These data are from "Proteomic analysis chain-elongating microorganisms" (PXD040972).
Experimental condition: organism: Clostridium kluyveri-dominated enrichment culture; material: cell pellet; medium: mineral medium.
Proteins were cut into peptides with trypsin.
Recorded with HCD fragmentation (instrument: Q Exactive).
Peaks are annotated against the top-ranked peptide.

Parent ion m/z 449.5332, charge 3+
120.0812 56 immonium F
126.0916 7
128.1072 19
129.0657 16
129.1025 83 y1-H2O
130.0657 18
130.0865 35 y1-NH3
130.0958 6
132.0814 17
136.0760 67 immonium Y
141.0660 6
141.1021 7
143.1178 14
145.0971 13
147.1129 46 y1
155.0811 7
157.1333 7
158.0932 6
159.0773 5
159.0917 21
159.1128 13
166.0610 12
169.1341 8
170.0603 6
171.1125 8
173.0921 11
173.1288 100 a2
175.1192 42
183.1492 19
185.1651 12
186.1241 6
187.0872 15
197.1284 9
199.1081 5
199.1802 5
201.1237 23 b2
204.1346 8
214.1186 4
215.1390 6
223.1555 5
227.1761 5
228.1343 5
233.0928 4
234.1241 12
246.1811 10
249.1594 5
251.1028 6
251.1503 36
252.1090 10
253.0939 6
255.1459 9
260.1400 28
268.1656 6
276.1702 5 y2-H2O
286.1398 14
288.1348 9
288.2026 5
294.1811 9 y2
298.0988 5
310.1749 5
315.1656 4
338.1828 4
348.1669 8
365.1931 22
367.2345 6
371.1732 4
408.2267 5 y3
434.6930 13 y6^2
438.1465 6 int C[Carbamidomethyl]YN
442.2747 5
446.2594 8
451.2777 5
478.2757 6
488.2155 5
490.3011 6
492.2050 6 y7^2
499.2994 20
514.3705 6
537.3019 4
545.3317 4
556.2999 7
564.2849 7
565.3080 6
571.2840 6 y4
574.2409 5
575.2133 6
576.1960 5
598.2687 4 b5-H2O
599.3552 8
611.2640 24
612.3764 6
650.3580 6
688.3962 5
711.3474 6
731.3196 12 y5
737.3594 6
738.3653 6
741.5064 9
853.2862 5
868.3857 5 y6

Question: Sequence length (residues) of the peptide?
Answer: 10 residues.

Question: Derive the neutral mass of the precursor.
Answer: 1345.578 Da, the result of (m/z minus 1.00728) times 3.

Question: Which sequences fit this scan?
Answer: SIYDHC[Carbamidomethyl]YNFK
Match confidence: 0.99
Other candidates: none found

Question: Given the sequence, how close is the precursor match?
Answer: Theoretical m/z 449.5327; mass error +1.2 ppm.

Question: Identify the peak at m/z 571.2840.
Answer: The ion y4 accounts for m/z 571.2840: the last 4 residues (YNFK), charge 1+.

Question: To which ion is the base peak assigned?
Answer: The ion a2 accounts for m/z 173.1288: the first 2 residues (SI), charge 1+, minus CO.

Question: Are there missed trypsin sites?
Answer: No.